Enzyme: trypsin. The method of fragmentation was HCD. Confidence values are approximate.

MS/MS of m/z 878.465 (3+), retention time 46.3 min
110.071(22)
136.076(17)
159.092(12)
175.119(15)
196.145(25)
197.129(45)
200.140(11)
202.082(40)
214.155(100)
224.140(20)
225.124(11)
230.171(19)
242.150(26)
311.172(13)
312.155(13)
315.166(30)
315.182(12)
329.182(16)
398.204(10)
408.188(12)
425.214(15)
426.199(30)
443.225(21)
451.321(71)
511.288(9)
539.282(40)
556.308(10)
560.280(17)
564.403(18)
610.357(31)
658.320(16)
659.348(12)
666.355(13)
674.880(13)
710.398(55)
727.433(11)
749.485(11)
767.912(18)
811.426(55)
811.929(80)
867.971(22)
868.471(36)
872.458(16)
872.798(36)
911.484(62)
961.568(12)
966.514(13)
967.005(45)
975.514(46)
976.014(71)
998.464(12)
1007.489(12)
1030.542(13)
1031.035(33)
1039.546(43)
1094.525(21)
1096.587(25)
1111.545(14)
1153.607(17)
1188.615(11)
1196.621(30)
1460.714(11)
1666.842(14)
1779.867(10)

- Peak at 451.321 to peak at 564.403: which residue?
  Here the gap is 113.082, a match for leucine or isoleucine (L/I) with its residue mass of 113.084.

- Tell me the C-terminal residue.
  Lysine, K.

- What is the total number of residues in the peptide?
  Number of residues: 21.

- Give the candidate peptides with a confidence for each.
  {"QISNLQQSISDAEQRGENALK[TMTpro]": "confident"}

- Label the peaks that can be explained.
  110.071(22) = unknown
136.076(17) = unknown
159.092(12) = unknown
175.119(15) = unknown
196.145(25) = unknown
197.129(45) = unknown
200.140(11) = unknown
202.082(40) = SN internal
214.155(100) = a2
224.140(20) = b2-H2O
225.124(11) = b2-NH3
230.171(19) = unknown
242.150(26) = b2
311.172(13) = b3-H2O
312.155(13) = b3-NH3
315.166(30) = ISN internal
315.182(12) = unknown
329.182(16) = b3
398.204(10) = unknown
408.188(12) = unknown
425.214(15) = b4-H2O
426.199(30) = b4-NH3
443.225(21) = b4
451.321(71) = y1
511.288(9) = unknown
539.282(40) = b5-NH3
556.308(10) = b5
560.280(17) = unknown
564.403(18) = y2
610.357(31) = y8++
658.320(16) = unknown
659.348(12) = unknown
666.355(13) = b6-H2O
674.880(13) = y9++
710.398(55) = y10++
727.433(11) = unknown
749.485(11) = y4
767.912(18) = y11++
811.426(55) = y12++
811.929(80) = y12++ M+1
867.971(22) = y13++
868.471(36) = y13++ M+1
872.458(16) = p-H2O+++
872.798(36) = p-NH3+++
911.484(62) = y14++
961.568(12) = unknown
966.514(13) = y15-H2O++
967.005(45) = y15-NH3++
975.514(46) = y15++
976.014(71) = y15++ M+1
998.464(12) = unknown
1007.489(12) = unknown
1030.542(13) = y16-H2O++
1031.035(33) = y16-NH3++
1039.546(43) = y16++
1094.525(21) = unknown
1096.587(25) = unknown
1111.545(14) = unknown
1153.607(17) = unknown
1188.615(11) = unknown
1196.621(30) = y19++
1460.714(11) = unknown
1666.842(14) = unknown
1779.867(10) = unknown

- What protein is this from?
  Keratin, type II cytoskeletal 1 (KRT1, P04264, Homo sapiens), residues 418 to 438.

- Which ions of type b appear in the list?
  b2, b3, b4 and b5.